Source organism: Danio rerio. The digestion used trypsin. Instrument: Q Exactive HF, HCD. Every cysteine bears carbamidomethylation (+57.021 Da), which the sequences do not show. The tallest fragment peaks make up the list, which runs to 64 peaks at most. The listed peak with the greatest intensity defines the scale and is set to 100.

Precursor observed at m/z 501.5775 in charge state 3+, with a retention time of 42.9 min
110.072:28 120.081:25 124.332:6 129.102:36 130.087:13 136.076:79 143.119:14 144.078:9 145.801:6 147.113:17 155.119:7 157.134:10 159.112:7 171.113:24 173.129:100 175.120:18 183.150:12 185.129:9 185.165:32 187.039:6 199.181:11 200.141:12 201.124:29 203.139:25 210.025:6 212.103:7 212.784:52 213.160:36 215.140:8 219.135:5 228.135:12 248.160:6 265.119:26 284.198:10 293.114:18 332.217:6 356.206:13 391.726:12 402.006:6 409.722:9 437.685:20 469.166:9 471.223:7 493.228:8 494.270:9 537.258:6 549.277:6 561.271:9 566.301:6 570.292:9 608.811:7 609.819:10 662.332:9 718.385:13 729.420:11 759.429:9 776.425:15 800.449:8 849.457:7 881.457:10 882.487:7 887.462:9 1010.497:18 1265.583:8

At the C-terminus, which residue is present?
Lysine [K].

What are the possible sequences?
SIYEEYGYHITK 0.99

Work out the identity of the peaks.
a2 = 173.129; immonium Y = 136.076; y1-H2O = 129.102; b2 = 201.124; immonium H = 110.072; y8 = 1010.497; y1 = 147.113; y1-NH3 = 130.087; y6 = 718.385; y7 = 881.457; y9-H2O²⁺ = 561.271; b4 = 493.228; y2 = 248.160

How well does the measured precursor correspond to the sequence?
Theory gives m/z 501.5769; the error is then +1.2 ppm.

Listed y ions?
y1, y2, y6, y7 and y8.

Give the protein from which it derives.
Phosphoglucomutase-2 (pgm2, Q6NYE3), residues 466 to 477.

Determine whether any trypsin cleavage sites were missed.
No site was missed.